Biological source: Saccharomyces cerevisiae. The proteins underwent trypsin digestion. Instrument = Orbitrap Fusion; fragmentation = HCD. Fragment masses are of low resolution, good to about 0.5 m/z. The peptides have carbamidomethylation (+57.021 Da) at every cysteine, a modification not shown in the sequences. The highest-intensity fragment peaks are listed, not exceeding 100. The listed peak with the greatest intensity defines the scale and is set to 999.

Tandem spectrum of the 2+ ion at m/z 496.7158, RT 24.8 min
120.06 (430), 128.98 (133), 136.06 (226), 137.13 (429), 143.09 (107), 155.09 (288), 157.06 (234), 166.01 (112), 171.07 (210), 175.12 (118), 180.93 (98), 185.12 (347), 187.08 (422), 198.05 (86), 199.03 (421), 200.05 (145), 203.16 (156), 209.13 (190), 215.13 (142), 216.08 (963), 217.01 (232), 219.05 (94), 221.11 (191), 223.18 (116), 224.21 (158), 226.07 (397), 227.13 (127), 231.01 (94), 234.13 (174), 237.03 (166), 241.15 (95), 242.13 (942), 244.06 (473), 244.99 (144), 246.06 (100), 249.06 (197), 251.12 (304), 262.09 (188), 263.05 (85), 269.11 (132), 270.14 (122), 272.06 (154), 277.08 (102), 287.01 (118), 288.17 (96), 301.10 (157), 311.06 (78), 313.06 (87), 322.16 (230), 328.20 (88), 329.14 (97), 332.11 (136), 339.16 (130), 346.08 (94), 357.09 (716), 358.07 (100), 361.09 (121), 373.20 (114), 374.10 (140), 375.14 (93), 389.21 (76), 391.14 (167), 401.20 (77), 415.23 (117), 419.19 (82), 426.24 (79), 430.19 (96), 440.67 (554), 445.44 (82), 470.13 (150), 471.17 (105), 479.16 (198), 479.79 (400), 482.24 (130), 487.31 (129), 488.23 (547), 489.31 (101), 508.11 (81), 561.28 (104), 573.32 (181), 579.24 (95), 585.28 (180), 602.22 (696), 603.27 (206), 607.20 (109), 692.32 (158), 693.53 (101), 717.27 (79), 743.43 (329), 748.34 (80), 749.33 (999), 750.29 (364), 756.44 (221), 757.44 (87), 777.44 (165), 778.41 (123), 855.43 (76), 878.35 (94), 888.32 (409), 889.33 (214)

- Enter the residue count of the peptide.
  The peptide is 8 residues long.

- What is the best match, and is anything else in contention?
  1) NEFNMDSK(+8.01) [0.99]

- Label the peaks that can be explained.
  {"y1": 155.09, "y2": 242.13, "y3": 357.09, "y4": 488.23, "y5": 602.22, "y6": 749.33, "y7": 878.35, "b2": 244.06, "b3": 391.14, "y1-H2O": 137.13, "y3-H2O": 339.16, "b2-H2O": 226.07, "b3-H2O": 373.20, "b3-NH3": 374.10, "a2": 216.08, "imm. F": 120.06, "y3 isotope": 358.07, "y4 isotope": 489.31, "y5 isotope": 603.27, "y6 isotope": 750.29}

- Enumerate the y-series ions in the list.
  y1, y2, y3, y4, y5, y6 and y7.

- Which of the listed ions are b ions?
  b2 and b3.

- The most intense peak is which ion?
  For m/z 749.33, the assignment is y6: the last 6 residues (FNMDSK), charge 1+.

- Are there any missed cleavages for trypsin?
  None were missed.